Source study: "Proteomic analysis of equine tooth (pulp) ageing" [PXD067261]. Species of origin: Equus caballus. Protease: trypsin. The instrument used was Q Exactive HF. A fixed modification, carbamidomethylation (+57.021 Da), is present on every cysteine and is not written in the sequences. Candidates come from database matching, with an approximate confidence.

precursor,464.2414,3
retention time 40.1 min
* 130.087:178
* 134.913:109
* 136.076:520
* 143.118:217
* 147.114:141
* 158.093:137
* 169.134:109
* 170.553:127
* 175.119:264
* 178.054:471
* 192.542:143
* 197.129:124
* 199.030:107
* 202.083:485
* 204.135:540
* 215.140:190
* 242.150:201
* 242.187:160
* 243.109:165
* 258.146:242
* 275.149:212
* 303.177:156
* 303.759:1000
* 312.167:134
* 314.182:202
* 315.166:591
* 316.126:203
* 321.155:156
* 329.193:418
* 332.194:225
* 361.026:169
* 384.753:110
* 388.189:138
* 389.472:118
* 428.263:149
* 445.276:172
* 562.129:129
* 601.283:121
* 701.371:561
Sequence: NSNFQLNQLQGK - very strong
PTMs: none
Precursor error: +1.6 ppm
Intensity explained: 29%
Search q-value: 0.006
Order not fixed by the main ion series: N1-S2, F4-Q8
Ion assignments: y1-NH3 (130.09), y1 (147.11), b2 (202.08), y2 (204.14), y3-H2O (314.18), y3-NH3 (315.17), b3 (316.13), y3 (332.19), y4 (445.28)